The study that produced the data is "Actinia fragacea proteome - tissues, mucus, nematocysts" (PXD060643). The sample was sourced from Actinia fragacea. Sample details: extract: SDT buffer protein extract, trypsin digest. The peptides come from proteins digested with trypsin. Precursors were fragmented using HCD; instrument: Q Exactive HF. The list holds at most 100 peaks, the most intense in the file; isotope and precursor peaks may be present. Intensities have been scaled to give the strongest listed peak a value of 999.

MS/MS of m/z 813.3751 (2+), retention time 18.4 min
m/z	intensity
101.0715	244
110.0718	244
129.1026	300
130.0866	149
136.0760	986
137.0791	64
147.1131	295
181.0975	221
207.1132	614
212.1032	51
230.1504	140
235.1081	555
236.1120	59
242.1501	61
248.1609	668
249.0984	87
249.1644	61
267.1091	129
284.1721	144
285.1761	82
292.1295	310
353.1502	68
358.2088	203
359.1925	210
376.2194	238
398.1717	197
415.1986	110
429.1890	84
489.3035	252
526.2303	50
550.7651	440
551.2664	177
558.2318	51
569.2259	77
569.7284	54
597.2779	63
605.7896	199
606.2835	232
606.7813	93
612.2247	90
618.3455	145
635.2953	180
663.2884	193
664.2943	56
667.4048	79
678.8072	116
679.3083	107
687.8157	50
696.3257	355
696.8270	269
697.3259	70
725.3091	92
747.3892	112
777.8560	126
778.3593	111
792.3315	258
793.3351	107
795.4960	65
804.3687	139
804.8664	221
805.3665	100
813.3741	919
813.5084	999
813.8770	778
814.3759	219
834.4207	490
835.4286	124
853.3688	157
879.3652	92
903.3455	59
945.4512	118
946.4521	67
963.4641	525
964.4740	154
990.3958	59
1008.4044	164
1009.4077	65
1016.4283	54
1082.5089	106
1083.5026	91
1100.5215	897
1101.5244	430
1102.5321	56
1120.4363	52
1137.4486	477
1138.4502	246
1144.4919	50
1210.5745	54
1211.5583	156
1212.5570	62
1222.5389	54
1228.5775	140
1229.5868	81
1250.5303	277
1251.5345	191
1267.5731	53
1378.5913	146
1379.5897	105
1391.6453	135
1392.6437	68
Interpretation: AYYQHESEELQTK (0.99)
Formula: C71H104N18O26; Theoretical neutral mass: 1624.7369 Da; Mass error: -0.8 ppm; Cleavages seen: 12 of 12; Precursor neutral mass: 1624.736 Da
Labelled peaks:
136.0760  imm. Y
813.3741  p(2+)
1100.5215  y9
813.8770  p(2+) M+1
248.1609  y2
207.1132  a2
235.1081  b2
963.4641  y8
834.4207  y7
1137.4486  b9
550.7651  y9(2+)
1101.5244  y9 M+1
696.3257  y11(2+)
292.1295  int. YQ
129.1026  y1-18
147.1131  y1
1250.5303  b10
696.8270  y11(2+) M+1
792.3315  b6
489.3035  y4
1138.4502  b9 M+1
101.0715  imm. Q
110.0718  imm. H
376.2194  y3
606.2835  y10-17(2+)
804.8664  p-17(2+)
814.3759  p(2+) M+2
359.1925  y3-17
358.2088  y3-18
605.7896  y10-18(2+)
398.1717  b3
663.2884  b5
1251.5345  b10 M+1
635.2953  a5
551.2664  y9(2+) M+1
1008.4044  b8
1211.5583  y10-17
964.4740  y8 M+1
130.0866  y1-17
1378.5913  b11
618.3455  y5
1228.5775  y10
230.1504  y2-18
804.3687  p-18(2+)
1391.6453  y11
267.1091  int. HE
777.8560  y12(2+)
835.4286  y7 M+1
945.4512  y8-18
747.3892  y6
778.3593  y12(2+) M+1
793.3351  b6 M+1
1082.5089  y9-18
1379.5897  b11 M+1
805.3665  p-17(2+) M+1
606.7813  y10-17(2+) M+1
879.3652  b7
249.0984  int. HE-18
429.1890  int. YQH
1229.5868  y10 M+1
569.2259  b9(2+)
697.3259  y11(2+) M+2
1392.6437  y11 M+1
946.4521  y8-18 M+1
1009.4077  b8 M+1
137.0791  imm. Y M+1
1212.5570  y10-17 M+1
249.1644  y2 M+1
242.1501  int. LQ
990.3958  b8-18
236.1120  b2 M+1
664.2943  b5 M+1
1102.5321  y9 M+2
1210.5745  y10-18
569.7284  b9(2+) M+1
1222.5389  a10
558.2318  int. YQHE
526.2303  b4
687.8157  y11-17(2+)